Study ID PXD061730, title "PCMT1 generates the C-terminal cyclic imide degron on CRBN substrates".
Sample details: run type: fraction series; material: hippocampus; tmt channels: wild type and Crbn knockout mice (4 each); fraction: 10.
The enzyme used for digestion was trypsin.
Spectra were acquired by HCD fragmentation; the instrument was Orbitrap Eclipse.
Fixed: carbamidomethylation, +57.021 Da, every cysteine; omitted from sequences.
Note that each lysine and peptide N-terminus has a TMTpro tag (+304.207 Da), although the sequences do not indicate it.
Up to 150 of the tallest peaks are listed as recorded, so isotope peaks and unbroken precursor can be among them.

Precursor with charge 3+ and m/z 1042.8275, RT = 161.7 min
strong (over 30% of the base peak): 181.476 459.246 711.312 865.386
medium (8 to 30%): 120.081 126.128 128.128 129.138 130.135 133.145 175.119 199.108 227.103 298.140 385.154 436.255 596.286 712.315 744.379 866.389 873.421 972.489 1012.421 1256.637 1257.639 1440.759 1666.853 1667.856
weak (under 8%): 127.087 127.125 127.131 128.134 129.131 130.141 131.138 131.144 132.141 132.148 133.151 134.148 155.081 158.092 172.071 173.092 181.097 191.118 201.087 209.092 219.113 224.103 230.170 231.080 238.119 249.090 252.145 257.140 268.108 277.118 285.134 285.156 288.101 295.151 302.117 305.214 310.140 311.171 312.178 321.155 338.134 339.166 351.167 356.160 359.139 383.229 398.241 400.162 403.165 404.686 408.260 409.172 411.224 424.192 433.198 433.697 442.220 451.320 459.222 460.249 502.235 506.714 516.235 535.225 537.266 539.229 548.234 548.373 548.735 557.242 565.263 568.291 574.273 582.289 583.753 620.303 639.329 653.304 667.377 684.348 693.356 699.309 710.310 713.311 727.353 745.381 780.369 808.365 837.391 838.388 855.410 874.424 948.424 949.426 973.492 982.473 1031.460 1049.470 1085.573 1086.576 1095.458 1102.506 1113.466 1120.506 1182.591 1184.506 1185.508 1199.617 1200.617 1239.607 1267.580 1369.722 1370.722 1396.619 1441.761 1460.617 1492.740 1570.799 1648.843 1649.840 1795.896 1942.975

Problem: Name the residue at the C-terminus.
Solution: Arginine [R].

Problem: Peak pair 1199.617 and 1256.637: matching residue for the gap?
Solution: Observed difference: 57.020. Matching residue: glycine (G). Residue mass: 57.021.

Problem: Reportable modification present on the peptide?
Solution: Yes - oxidation on M6.

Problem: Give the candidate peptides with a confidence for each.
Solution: MCDPGM[Oxidation]TAFEPEALGNLVEGLDFHR
Est. probability: 99%
Alternative assignments: none

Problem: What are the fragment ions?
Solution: 120.081 [F immonium] | 126.128 [tag reporter] | 127.087 [PG-CO internal] | 127.125 [tag reporter] | 127.131 [tag reporter] | 128.128 [tag reporter] | 128.134 [tag reporter] | 129.131 [tag reporter] | 129.138 [tag reporter] | 130.135 [tag reporter] | 130.141 [tag reporter] | 131.138 [tag reporter] | 131.144 [tag reporter] | 132.141 [tag reporter] | 132.148 [tag reporter] | 133.145 [tag reporter] | 133.151 [tag reporter] | 134.148 [tag reporter] | 155.081 [PG internal] | 158.092 [y1-NH3] | 172.071 [GN internal] | 173.092 [TA internal] | 175.119 [y1] | 191.118 [AF-CO internal] | 199.108 [EP-CO internal] | 201.087 [EA internal] | 209.092 [EP-H2O internal] | 219.113 [AF internal] | 227.103 [EP internal] | 231.080 [M[Oxidation]T-H2O internal] | 249.090 [M[Oxidation]T internal] | 257.140 [FH-CO internal] | 277.118 [FE internal] | 285.134 [FH internal] | 285.156 [LGN internal] | 295.151 [y2-NH3] | 298.140 [PEA internal] | 302.117 [PGM[Oxidation] internal] | 305.214 [cleaved tag] | 312.178 [y2] | 398.241 [LGNL internal] | 400.162 [DFH internal] | 403.165 [PGM[Oxidation]T internal] | 408.260 [a1] | 411.224 [PEAL internal] | 436.255 [b1] | 442.220 [y3-NH3] | 459.246 [y3] | 460.249 [y3 iso1] | 557.242 [y4-NH3] | 568.291 [a2] | 574.273 [y4] | 582.289 [PEALGN internal] | 596.286 [b2] | 620.303 [y11-NH3^2+] | 711.312 [b3] | 712.315 [b3 iso1] | 727.353 [y6-NH3] | 744.379 [y6] | 745.381 [y6 iso1] | 780.369 [a4] | 808.365 [b4] | 837.391 [a5] | 838.388 [a5 iso1] | 855.410 [y7-H2O] | 865.386 [b5] | 866.389 [b5 iso1] | 873.421 [y7] | 874.424 [y7 iso1] | 948.424 [b6-CH4SO] | 949.426 [b6-CH4SO iso1] | 972.489 [y8] | 973.492 [y8 iso1] | 1012.421 [b6] | 1049.470 [b7-CH4SO] | 1085.573 [y9] | 1086.576 [y9 iso1] | 1095.458 [b7-H2O] | 1113.466 [b7] | 1120.506 [b8-CH4SO] | 1182.591 [y10-NH3] | 1184.506 [b8] | 1185.508 [b8 iso1] | 1199.617 [y10] | 1200.617 [y10 iso1] | 1239.607 [y11-NH3] | 1256.637 [y11] | 1257.639 [y11 iso1] | 1267.580 [b9-CH4SO] | 1369.722 [y12] | 1370.722 [y12 iso1] | 1396.619 [b10-CH4SO] | 1440.759 [y13] | 1441.761 [y13 iso1] | 1460.617 [b10] | 1648.843 [y15-H2O] | 1649.840 [y15-NH3] | 1666.853 [y15] | 1667.856 [y15 iso1] | 1795.896 [y16] | 1942.975 [y17]

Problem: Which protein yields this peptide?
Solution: Calcium/calmodulin-dependent protein kinase type II subunit alpha (CAMK2A, Q9UQM7, Homo sapiens), residues 372 to 396 (not unique: other genes encoding it, 1).

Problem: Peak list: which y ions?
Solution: y1, y2, y3, y4, y6, y7, y8, y9, y10, y11, y12, y13, y15, y16 and y17.